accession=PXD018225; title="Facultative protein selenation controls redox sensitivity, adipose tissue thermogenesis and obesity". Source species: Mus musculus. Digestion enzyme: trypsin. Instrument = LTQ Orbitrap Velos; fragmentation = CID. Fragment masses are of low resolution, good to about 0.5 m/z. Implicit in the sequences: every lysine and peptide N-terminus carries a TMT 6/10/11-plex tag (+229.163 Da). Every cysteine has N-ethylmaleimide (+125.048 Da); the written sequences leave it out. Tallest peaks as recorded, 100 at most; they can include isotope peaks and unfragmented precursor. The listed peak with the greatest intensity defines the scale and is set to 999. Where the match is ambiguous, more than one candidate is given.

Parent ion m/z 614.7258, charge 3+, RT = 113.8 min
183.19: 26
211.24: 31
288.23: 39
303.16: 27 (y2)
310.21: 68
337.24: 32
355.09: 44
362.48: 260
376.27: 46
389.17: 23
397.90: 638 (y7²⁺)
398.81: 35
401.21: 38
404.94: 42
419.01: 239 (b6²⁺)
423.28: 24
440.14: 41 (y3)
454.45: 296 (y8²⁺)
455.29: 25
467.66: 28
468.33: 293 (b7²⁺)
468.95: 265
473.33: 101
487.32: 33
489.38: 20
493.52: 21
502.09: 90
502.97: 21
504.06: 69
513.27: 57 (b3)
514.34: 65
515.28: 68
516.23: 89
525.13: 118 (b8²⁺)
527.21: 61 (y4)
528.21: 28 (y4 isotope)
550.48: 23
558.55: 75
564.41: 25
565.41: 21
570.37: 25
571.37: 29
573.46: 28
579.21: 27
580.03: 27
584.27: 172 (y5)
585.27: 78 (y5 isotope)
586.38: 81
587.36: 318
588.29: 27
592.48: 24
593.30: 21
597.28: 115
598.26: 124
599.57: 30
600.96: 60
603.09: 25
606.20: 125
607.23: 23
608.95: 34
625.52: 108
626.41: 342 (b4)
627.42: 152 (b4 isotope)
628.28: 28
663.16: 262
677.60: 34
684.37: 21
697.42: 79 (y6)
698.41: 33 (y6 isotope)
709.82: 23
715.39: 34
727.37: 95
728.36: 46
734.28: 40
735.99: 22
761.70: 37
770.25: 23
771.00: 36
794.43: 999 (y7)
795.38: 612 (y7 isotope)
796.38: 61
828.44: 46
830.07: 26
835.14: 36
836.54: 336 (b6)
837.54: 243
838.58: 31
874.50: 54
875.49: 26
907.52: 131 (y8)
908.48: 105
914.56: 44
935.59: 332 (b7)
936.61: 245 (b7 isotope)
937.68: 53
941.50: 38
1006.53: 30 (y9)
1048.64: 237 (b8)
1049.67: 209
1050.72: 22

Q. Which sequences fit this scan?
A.
1. LGIIPLVLPLGSHQR (confidence 99%)

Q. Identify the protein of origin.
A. Schlafen family member 5 (Slfn5, Q8CBA2), residues 484 to 498; the same sequence is also encoded elsewhere (other genes: 2).

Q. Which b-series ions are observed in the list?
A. b3, b4, b6, b7 and b8.

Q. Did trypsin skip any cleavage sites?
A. It has none.